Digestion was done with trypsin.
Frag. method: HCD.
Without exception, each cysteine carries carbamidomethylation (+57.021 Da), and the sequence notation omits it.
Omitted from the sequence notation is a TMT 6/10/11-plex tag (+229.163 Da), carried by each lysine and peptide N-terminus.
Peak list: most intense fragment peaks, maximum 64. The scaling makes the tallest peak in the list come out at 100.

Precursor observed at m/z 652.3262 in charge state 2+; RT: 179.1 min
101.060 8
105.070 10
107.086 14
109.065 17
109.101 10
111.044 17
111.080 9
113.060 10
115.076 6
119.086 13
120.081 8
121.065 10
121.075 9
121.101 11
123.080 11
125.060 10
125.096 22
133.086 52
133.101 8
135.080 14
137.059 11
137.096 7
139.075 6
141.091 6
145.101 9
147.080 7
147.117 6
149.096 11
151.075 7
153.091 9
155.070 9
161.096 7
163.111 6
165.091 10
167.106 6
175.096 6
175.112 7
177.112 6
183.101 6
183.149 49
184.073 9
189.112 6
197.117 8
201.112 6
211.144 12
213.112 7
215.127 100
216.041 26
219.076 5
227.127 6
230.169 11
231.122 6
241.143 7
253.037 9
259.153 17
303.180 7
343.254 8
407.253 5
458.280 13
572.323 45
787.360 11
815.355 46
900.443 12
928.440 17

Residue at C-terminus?
The residue is phenylalanine (F).

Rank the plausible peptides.
IDNY(ph)IPIF
Confidence: 90%

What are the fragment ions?
imm. F = 120.08, imm. Y(ph) = 216.04, whole tag = 230.17, b1 = 343.25, b2 = 458.28, b3 = 572.32, a4 = 787.36, b4 = 815.36, a5 = 900.44, b5 = 928.44

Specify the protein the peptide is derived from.
V-type proton ATPase subunit d 1 (Atp6v0d1, P51863), residues 344 to 351.

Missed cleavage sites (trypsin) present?
The peptide contains none.

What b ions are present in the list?
b1, b2, b3, b4 and b5.

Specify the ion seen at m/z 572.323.
m/z 572.323 represents b3, namely the first 3 residues (IDN), charge 1+.